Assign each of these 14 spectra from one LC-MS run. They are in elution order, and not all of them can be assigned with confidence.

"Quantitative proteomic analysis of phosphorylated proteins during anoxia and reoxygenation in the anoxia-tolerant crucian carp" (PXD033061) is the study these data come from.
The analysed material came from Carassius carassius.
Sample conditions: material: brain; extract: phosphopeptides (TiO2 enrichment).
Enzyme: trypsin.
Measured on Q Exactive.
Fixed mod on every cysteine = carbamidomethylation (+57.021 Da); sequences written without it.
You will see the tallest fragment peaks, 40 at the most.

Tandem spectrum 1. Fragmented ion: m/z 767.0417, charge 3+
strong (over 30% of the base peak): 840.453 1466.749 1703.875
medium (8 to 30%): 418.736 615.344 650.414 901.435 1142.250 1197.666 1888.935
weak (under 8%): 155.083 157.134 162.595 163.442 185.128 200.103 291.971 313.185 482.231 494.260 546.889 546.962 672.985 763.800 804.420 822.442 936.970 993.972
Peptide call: LAQANPAS[+79.9663]PGDQKTPGAPENKK (prob. 0.85)
Formula: C94H156N29O36P | Theoretical neutral mass: 2298.1005 Da | Error: +1.2 ppm | Share of listed intensity explained: 77% | Backbone bonds with an ion: 7 of 21 | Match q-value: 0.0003
Annotated peaks:
155.08: internal PG
157.13: a2
185.13: b2
200.10: internal AQ
313.19: b3
615.34: y5
822.44: y8-H2O
840.45: y8
901.44: y17++
993.97: y19++
1197.67: y11
1466.75: y14
1703.88: y17-H3PO4
1888.94: y19-H3PO4

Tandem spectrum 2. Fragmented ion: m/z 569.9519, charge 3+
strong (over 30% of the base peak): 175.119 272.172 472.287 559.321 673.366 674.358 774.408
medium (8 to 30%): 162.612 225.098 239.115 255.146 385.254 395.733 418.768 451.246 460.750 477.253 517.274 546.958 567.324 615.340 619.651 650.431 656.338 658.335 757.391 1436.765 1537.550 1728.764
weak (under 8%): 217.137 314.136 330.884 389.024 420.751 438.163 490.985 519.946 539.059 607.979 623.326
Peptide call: KLTHSS[+79.9663]SLTNSSIPR (prob. 0.60); KLTHSSS[+79.9663]LTNSSIPR (prob. 0.35)
Annotated peaks (best match):
175.12: y1
225.10: internal HS
239.12: internal TH
255.15: y2-NH3
272.17: y2
385.25: y3
472.29: y4
559.32: y5
567.32: b5
656.34: y6-NH3
673.37: y6
757.39: y7-NH3
774.41: y7

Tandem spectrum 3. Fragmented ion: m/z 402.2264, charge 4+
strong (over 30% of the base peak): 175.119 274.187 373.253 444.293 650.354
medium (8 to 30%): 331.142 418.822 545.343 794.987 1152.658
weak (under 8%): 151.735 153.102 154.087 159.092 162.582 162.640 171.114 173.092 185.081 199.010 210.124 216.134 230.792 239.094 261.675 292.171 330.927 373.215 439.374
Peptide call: SKWKQAFNATAVVR (prob. 0.90)
Formula: C73H116N22O19 | Theoretical neutral mass: 1604.8787 Da | Error: -1.4 ppm | Share of listed intensity explained: 62% | Backbone bonds with an ion: 6 of 13 | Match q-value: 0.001
Annotated peaks:
159.09: Imm-W
171.11: internal AV
173.09: internal AT
175.12: y1
216.13: b2
274.19: y2
373.25: y3
444.29: y4
545.34: y5

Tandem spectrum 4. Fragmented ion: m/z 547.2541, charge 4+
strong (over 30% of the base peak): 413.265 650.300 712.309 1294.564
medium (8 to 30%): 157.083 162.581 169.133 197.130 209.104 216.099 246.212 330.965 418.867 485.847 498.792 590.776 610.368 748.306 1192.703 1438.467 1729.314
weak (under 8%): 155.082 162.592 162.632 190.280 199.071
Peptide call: HAEQERDELADEISNSASGK (prob. 0.60)
Annotated peaks:
209.10: b2
216.10: internal ASG
650.30: y7
712.31: b12++
1294.56: b11

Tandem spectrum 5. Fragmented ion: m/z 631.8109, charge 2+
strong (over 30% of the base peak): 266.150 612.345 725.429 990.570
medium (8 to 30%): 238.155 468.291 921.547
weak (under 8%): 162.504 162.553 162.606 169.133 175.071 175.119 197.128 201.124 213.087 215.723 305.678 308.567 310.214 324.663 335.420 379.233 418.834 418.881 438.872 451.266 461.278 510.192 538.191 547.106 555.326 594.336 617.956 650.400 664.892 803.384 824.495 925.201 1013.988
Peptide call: SSS[+79.9663]PVIGSPPVR (prob. 0.98)
Formula: C51H88N15O20P | Theoretical neutral mass: 1261.6068 Da | Error: +0.4 ppm | Share of listed intensity explained: 76% | Backbone bonds with an ion: 8 of 11 | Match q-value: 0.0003
Annotated peaks:
169.13: internal PV-CO
175.07: b2
175.12: y1
197.13: internal PV
310.21: internal PVI
451.27: y4-NH3
461.28: y9++
468.29: y4
510.19: a5
538.19: b5
555.33: y5
594.34: y6-H2O
612.35: y6
725.43: y7
824.50: y8
921.55: y9
990.57: y10-H3PO4

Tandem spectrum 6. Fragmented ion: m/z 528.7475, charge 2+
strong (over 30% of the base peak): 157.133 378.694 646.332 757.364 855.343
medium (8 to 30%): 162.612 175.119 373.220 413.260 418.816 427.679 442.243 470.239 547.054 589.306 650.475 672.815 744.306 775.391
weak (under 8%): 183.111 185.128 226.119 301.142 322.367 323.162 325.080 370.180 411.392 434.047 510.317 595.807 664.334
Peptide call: AIQGFS[+79.9663]PTR (prob. 0.99)
Formula: C43H70N13O16P | Theoretical neutral mass: 1055.4801 Da | Error: +0.3 ppm | Share of listed intensity explained: 48% | Backbone bonds with an ion: 4 of 8 | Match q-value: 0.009
Annotated peaks:
157.13: a2
175.12: y1
185.13: b2
373.22: y3
427.68: y7-H2O++
442.24: y4-H3PO4
589.31: y5-H3PO4
646.33: y6-H3PO4
744.31: y6
855.34: y7-NH3

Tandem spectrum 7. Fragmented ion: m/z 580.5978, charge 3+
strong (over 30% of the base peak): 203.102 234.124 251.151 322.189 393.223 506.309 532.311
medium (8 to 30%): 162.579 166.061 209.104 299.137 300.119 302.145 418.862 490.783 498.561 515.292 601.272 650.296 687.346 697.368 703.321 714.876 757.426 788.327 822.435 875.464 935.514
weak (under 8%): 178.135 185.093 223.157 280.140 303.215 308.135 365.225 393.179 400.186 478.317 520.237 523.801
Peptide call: IHAALSS[+79.9663]LKGS[+79.9663]PTNSP (prob. 0.30); IHAALS[+79.9663]SLKGS[+79.9663]PTNSP (prob. 0.20); IHAALSSLKGS[+79.9663]PTNS[+79.9663]P (prob. 0.15); IHAALS[+79.9663]S[+79.9663]LKGSPTNSP (prob. 0.05)
Annotated peaks (best match):
185.09: y2-H2O
203.10: y2
209.10: internal HA
223.16: a2
251.15: b2
280.14: internal HAA
299.14: y3-H2O
300.12: y3-NH3
322.19: b3
393.22: b4
400.19: y4-H2O
478.32: a5
506.31: b5
703.32: b13-H2O++

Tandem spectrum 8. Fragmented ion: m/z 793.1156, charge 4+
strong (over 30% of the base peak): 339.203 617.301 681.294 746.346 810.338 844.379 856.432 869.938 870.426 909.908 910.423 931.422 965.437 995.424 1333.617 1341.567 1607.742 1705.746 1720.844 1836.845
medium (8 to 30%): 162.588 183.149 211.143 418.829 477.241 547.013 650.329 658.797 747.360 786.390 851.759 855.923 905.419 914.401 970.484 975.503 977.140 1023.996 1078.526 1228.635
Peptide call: KMS[+79.9663]FEGAEGRPAPPTSLPLQGQEGM[+15.9949]SSQR (prob. 0.85)
Formula: C129H210N39O48PS2 | Theoretical neutral mass: 3168.4369 Da | Error: -1.2 ppm | Share of listed intensity explained: 68% | Backbone bonds with an ion: 7 of 28 | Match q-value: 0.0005
Annotated peaks:
183.15: internal LP-CO
211.14: internal LP
339.20: internal PLQ
477.24: y4
617.30: y6-CH4SO
658.80: y12-NH3++
681.29: y6
746.35: y7-CH4SO
810.34: y7
869.94: b17-H3PO4++
909.91: b17-H2O++
910.42: b17-NH3++
931.42: y9-CH4SO
995.42: y9
1024.00: b19++
1333.62: y12
1341.57: b12
1705.75: b16-H2O
1836.85: b17

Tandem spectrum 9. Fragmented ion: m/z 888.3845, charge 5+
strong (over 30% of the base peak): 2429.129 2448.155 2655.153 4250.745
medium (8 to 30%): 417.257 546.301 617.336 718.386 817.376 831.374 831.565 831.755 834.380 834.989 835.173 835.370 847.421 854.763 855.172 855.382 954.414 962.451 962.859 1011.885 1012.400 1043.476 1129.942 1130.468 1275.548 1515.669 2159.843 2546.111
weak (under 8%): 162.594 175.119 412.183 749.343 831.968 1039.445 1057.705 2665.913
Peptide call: LGPGEQYEIHSGTTNTPSVIVHVCEDDEDS[+79.9663]EDETAEGGKR (prob. 0.85)
Formula: C179H278N51O77PS | Theoretical neutral mass: 4436.8864 Da | Error: -0.1 ppm | Share of listed intensity explained: 52% | Backbone bonds with an ion: 7 of 39 | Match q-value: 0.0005
Annotated peaks:
175.12: y1
412.18: internal PGEQ
417.26: y4
546.30: y5
617.34: y6
718.39: y7
834.38: b16-H2O++
847.42: y8
962.45: y9
1011.89: y18-H3PO4++
1129.94: y20-H3PO4++
1275.55: y12-H3PO4
2159.84: y19-H3PO4
2655.15: y24-H3PO4
4250.75: y38-NH3

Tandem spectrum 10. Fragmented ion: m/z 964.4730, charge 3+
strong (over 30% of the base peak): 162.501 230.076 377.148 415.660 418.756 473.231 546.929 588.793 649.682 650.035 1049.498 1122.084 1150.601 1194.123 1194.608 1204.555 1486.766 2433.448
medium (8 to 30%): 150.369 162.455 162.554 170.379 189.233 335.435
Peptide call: NDFQSGPTSMIEKPVQIGNQQMGSAVK (prob. 0.60)
Annotated peaks:
230.08: b2
377.15: b3
473.23: y9-NH3++
1122.08: y21++
1150.60: y22++
1194.12: y23++

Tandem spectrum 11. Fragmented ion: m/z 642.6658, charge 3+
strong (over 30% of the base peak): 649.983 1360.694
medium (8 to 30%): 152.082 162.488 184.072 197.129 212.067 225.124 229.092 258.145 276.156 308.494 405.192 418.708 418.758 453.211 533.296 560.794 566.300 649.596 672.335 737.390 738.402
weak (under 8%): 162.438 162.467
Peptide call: [-17.0265]-QLNNLNDDLEKIKEEK (prob. 0.90)
Formula: C82H136N22O31 | Theoretical neutral mass: 1924.9742 Da | Error: +0.7 ppm | Share of listed intensity explained: 59% | Backbone bonds with an ion: 6 of 15 | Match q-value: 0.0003
Annotated peaks:
197.13: a2
225.12: b2
229.09: internal NN
258.15: y2-H2O
276.16: y2
405.19: y3
453.21: b4
533.30: y4
566.30: b5
672.34: y11-NH3++
737.39: y12++
1360.69: y11

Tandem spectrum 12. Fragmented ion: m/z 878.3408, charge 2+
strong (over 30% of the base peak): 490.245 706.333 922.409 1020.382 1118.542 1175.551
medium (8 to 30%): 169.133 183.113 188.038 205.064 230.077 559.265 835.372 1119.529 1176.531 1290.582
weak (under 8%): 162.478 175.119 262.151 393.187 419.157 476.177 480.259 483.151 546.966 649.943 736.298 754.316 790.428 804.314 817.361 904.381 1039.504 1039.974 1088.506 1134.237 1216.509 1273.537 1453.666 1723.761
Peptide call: GM[+15.9949]YDGPVSEFS[+79.9663]PMSR (prob. 0.99)
Formula: C71H107N18O28PS2 | Theoretical neutral mass: 1754.6681 Da | Error: -0.6 ppm | Share of listed intensity explained: 74% | Backbone bonds with an ion: 9 of 14 | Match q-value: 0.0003
Annotated peaks:
175.12: y1
205.06: b2
262.15: y2
393.19: y3
419.16: b4-CH4SO
476.18: b5-CH4SO
483.15: b4
490.25: y4
559.27: y5-H3PO4
706.33: y6-H3PO4
736.30: b7
804.31: y6
835.37: y7-H3PO4
922.41: y8-H3PO4
1020.38: y8
1118.54: y10-H3PO4
1175.55: y11-H3PO4
1216.51: y10
1273.54: y11
1290.58: y12-H3PO4

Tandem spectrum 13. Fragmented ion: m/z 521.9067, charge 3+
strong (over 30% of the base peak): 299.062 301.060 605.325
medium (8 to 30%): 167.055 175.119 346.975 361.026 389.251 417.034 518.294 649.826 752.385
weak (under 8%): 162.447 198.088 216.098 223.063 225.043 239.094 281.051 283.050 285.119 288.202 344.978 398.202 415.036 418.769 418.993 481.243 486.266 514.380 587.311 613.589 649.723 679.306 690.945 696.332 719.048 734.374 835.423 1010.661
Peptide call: SQS[+79.9663]LTNTFSETLR (prob. 0.60); SQSLT[+79.9663]NTFSETLR (prob. 0.20); SQSLTNT[+79.9663]FSETLR (prob. 0.15)
Annotated peaks (best match):
175.12: y1
198.09: b2-H2O
216.10: b2
285.12: b3-H3PO4
288.20: y2
389.25: y3
398.20: b4-H3PO4
518.29: y4
587.31: y5-H2O
605.33: y5
734.37: y6-H2O
752.39: y6
835.42: y7-H2O

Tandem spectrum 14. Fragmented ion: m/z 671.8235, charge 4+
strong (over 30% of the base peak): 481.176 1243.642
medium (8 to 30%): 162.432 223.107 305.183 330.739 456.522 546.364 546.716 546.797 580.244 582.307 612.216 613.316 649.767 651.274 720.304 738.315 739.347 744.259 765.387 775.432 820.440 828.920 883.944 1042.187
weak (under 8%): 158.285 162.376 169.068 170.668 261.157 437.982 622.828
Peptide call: HNNDVASYQEMIHQLENDLKGTK (prob. 0.90)
Formula: C113H178N34O40S | Theoretical neutral mass: 2683.2660 Da | Error: -0.4 ppm | Share of listed intensity explained: 33% | Backbone bonds with an ion: 7 of 22 | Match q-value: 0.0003
Annotated peaks:
305.18: y3
481.18: b4
546.36: y5
580.24: b5
651.27: b6
720.30: b7-H2O
738.32: b7
775.43: y7
883.94: y15-NH3++